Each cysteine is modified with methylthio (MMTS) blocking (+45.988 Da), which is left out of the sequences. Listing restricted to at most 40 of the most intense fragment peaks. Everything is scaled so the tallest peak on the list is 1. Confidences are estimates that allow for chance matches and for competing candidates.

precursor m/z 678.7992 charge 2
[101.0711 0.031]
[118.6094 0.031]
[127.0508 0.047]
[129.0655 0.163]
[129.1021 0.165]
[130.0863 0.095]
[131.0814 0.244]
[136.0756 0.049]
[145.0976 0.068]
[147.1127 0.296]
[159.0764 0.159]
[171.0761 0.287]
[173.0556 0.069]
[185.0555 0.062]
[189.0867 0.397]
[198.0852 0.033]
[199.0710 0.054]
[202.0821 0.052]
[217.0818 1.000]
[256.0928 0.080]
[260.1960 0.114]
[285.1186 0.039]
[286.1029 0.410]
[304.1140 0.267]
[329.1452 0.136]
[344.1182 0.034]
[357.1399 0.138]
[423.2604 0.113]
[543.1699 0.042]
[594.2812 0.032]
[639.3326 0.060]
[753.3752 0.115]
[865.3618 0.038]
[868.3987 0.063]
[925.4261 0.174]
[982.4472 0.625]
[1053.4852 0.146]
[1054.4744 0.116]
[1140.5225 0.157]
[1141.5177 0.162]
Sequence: TDSAGGDNSEYIK 99%
Backbone bonds with an ion: 10 of 12 | From protein: Small ubiquitin-related modifier (LOC113467337, A0A3Q0ISL1) | Species: Diaphorina citri | Order taken from the database: T1-D2, S9-E10
Peaks accounted for:
[101.0711 0.031] int AG-CO
[118.6094 0.031] ?
[127.0508 0.047] ?
[129.0655 0.163] int AG
[129.1021 0.165] y1-H2O
[130.0863 0.095] y1-NH3
[131.0814 0.244] int SA-CO
[136.0756 0.049] imm(Y)
[145.0976 0.068] ?
[147.1127 0.296] y1
[159.0764 0.159] int SA
[171.0761 0.287] ?
[173.0556 0.069] int GD
[185.0555 0.062] ?
[189.0867 0.397] a2
[198.0852 0.033] ?
[199.0710 0.054] b2-H2O
[202.0821 0.052] int NS
[217.0818 1.000] b2
[256.0928 0.080] ?
[260.1960 0.114] y2
[285.1186 0.039] ?
[286.1029 0.410] b3-H2O
[304.1140 0.267] b3
[329.1452 0.136] ?
[344.1182 0.034] int GGDN
[357.1399 0.138] b4-H2O
[423.2604 0.113] y3
[543.1699 0.042] ?
[594.2812 0.032] ?
[639.3326 0.060] y5
[753.3752 0.115] y6
[865.3618 0.038] ?
[868.3987 0.063] y7
[925.4261 0.174] y8
[982.4472 0.625] y9
[1053.4852 0.146] y10
[1054.4744 0.116] ?
[1140.5225 0.157] y11
[1141.5177 0.162] y11+i

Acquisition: The sample analysed here came from Diaphorina citri. Proteins were proteolysed with trypsin. Acquisition was done on Q Exactive.